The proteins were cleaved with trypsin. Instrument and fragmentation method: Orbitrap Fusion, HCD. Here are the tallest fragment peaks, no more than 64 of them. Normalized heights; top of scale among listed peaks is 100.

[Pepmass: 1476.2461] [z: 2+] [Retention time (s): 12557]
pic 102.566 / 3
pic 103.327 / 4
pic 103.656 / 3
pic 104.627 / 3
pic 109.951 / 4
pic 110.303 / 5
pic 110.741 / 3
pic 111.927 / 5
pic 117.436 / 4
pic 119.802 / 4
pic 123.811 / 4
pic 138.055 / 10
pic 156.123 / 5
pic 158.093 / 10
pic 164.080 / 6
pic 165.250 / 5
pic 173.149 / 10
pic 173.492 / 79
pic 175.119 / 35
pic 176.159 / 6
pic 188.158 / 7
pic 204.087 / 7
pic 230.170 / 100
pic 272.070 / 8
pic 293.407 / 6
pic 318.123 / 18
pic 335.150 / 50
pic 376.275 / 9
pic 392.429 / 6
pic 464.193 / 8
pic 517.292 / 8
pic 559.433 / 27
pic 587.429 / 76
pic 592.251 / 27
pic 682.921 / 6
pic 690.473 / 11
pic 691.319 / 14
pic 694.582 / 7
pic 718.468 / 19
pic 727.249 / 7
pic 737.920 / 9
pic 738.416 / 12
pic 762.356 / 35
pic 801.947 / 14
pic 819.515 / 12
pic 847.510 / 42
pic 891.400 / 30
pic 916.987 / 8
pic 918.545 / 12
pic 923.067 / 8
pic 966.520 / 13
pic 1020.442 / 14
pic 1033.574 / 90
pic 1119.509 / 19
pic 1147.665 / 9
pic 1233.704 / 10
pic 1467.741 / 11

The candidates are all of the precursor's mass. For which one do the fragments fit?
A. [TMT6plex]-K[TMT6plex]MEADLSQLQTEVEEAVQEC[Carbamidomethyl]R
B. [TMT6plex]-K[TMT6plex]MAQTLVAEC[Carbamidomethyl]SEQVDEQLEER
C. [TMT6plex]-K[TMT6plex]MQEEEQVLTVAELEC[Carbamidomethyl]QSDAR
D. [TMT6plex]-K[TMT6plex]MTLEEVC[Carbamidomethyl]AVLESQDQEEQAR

A - [TMT6plex]-K[TMT6plex]MEADLSQLQTEVEEAVQEC[Carbamidomethyl]R.

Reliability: 99%
Identified fragments: y1-NH3 at 158.093, y1 at 175.119, tag ion at 230.170, y2-NH3 at 318.123, y2 at 335.150, y3 at 464.193, a1 at 559.433, b1 at 587.429, y4 at 592.251, a2 at 690.473, y5 at 691.319, b2 at 718.468, y6 at 762.356, b10^2+ at 801.947, a3 at 819.515, b3 at 847.510, y7 at 891.400, b12^2+ at 916.987, b4 at 918.545, b13^2+ at 966.520, y8 at 1020.442, b5 at 1033.574, y9 at 1119.509, p-NH3^2+ at 1467.741